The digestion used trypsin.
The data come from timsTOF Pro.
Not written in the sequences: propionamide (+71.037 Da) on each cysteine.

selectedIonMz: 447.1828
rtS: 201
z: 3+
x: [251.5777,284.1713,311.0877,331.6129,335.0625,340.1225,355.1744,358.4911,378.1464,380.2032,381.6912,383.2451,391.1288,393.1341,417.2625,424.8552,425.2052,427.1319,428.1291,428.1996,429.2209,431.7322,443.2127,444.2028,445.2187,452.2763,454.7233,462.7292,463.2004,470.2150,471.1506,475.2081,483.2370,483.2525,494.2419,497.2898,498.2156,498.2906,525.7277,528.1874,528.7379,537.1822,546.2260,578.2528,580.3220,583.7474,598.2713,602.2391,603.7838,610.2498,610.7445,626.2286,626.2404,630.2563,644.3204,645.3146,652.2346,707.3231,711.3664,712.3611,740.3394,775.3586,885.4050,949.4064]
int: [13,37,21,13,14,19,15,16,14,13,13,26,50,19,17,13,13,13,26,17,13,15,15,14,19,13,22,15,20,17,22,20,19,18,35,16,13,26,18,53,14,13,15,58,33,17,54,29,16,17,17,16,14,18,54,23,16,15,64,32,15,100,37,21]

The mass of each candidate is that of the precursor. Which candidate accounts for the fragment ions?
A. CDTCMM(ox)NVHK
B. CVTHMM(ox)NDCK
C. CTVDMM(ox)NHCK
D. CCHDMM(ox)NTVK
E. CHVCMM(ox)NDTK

CDTCMM(ox)NVHK, labeled A.

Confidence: confident
Marked peaks: y2 = 284.17; y3 = 383.25; b3 = 391.13; y7(2+) = 475.21; y4 = 497.29; int(M(ox)NVH) = 498.22; y8(2+) = 525.73; y5-64 = 580.32; y5 = 644.32; y6-64 = 711.37; y6 = 775.36; y7-64 = 885.41; y7 = 949.41